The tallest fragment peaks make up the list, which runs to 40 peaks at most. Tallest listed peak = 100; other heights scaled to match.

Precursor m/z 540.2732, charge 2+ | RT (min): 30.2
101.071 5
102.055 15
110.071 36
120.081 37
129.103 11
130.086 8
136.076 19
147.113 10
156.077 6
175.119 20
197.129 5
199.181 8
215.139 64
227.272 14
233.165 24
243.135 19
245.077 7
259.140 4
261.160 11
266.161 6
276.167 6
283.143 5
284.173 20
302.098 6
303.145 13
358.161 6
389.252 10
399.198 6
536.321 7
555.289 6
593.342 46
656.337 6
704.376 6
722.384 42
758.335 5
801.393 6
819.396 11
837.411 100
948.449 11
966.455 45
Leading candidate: LEDEGFLTR
Match confidence: 0.99
Modifications: none
Elemental formula: C47H74N12O17
Calculated monoisotopic mass: 1078.5295 Da
Explained intensity: 72%
Cleavages seen: 8 of 8
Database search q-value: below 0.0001
Neutral mass: 1078.532 Da
Annotation:
- E immonium, 102.055
- F immonium, 120.081
- y1, 175.119
- a2, 215.139
- int(FL-CO), 233.165
- b2, 243.135
- int(ED), 245.077
- y2-NH3, 259.140
- int(FL), 261.160
- y2, 276.167
- int(DEG), 302.098
- b3, 358.161
- y3, 389.252
- y4, 536.321
- y5, 593.342
- y6-H2O, 704.376
- y6, 722.384
- y7-H2O, 819.396
- y7, 837.411
- y8-H2O, 948.449
- y8, 966.455

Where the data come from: Protease used: trypsin. The fragmentation method was HCD.